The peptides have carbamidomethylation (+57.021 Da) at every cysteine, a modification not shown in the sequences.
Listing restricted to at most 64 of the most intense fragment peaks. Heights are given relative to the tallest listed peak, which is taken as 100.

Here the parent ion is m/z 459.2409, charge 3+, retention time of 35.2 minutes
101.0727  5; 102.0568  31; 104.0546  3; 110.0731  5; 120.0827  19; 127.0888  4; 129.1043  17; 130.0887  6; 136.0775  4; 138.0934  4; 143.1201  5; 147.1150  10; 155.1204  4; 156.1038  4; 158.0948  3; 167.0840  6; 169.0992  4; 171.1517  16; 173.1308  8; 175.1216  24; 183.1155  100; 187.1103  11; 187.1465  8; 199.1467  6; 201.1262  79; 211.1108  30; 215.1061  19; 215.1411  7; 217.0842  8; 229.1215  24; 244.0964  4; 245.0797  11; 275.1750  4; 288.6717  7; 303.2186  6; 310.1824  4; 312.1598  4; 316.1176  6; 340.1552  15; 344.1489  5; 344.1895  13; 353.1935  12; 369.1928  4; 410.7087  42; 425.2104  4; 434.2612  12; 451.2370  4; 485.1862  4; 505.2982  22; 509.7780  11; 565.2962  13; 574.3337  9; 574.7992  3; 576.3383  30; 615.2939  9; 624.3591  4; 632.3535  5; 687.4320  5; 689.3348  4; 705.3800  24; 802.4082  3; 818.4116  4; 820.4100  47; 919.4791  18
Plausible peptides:
1) EVEVVDEAAMKR, 99%
Modified residues: none
Formula: C57H98N16O21S
Bonds covered: 10 of 11
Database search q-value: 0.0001
Protein match: Bifunctional protein PyrR (pyrR, A0A4R9CFH5)
Taxon: Carnobacterium divergens
Precursor neutral mass: 1374.701 Da
Order not fixed by the main ion series: E1-V2
Fragment assignments:
ion	m/z
a_1	102.0568
immonium M	104.0546
y_1-NH3	158.0948
int(VV-CO)	171.1517
y_1	175.1216
int(VD-CO)	187.1103
int(VV)	199.1467
a_2	201.1262
b_2-H2O	211.1108
int(VD)	215.1061
int(DE-CO)	217.0842
b_2	229.1215
int(DE)	245.0797
y_5++	288.6717
y_2	303.2186
int(DEA)	316.1176
b_3-H2O	340.1552
int(VDE)	344.1489
y_6-H2O++	344.1895
y_6++	353.1935
y_7++	410.7087
y_3	434.2612
y_8-H2O++	451.2370
y_4	505.2982
y_9++	509.7780
y_10-H2O++	565.2962
y_5	576.3383
y_6	705.3800
y_7	820.4100
y_8	919.4791

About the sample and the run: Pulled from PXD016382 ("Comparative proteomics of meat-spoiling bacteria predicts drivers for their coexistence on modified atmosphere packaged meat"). Sample conditions: material: bacterial cells; medium: meat simulation medium; time: exponential growth phase. Enzymatic digestion was performed using trypsin. The instrument was Q Exactive HF-X, and the fragmentation method was HCD.